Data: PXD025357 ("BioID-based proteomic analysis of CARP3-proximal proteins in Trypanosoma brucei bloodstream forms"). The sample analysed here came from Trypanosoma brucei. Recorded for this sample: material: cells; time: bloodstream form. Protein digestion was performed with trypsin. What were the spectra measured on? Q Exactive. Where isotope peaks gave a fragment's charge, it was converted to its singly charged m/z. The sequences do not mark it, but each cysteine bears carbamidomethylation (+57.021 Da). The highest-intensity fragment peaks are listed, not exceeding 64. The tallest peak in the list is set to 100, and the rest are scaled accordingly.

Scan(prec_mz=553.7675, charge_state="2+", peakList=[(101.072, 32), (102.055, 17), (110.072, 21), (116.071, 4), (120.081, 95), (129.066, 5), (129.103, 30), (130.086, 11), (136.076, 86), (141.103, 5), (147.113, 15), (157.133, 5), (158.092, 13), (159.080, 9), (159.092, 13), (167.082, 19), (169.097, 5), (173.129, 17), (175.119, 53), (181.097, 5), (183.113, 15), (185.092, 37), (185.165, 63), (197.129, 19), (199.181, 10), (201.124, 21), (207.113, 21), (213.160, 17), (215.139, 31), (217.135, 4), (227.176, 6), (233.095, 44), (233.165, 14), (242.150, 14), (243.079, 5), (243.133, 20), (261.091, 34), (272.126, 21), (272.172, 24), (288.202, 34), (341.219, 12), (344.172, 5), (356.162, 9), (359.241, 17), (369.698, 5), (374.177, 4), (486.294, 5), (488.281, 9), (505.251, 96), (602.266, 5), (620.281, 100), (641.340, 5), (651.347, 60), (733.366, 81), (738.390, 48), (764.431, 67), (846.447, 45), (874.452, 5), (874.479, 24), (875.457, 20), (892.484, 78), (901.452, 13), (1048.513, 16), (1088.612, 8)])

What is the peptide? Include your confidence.
EMLLDGSWR (99%)

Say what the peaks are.
y1 175.119 | y4 505.251 | y5 620.281 | y6 733.366 | y7 846.447 | b2 261.091 | b3 374.177 | y1-NH3 158.092 | y2-NH3 344.172 | y5-H2O 602.266 | b2-H2O 243.079 | b3-H2O 356.162 | a1 102.055 | a2 233.095 | imm(W) 159.092

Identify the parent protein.
phenylalanine--tRNA ligase (Tb11.01.5710, Q382C5), residues 194 to 202.

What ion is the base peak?
The identity of the m/z 620.281 peak is y5: the last 5 residues (DGSWR), charge 1+.

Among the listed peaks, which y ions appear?
y1, y4, y5, y6 and y7.

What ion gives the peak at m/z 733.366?
m/z 733.366 is y6: the last 6 residues (LDGSWR), charge 1+.